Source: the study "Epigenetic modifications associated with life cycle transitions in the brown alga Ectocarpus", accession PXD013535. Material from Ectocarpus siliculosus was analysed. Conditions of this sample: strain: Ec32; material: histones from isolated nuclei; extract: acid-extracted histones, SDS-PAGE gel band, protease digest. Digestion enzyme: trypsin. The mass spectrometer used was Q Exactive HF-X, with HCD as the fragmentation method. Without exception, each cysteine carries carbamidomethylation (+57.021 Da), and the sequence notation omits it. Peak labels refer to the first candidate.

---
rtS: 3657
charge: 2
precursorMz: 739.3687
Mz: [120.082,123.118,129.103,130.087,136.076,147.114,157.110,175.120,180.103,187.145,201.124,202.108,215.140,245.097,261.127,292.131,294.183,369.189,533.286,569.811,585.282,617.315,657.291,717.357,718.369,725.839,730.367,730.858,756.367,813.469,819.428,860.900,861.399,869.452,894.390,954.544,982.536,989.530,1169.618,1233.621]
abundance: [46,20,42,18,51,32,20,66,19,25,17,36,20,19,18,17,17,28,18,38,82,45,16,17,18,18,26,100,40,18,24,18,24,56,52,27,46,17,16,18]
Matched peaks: 175.120 (y1 +R) | 157.110 (y1-18) | 617.315 (y6-17) | 730.367 (precursor-18^2) | 730.858 (precursor-17^2) | 120.082 (immonium F) | 136.076 (immonium Y)
Proposed sequence: REFTYFMLGASR
Confidence in the match: about even, 60%
Lower-ranked matches: none
Measured neutral mass: 1476.723 Da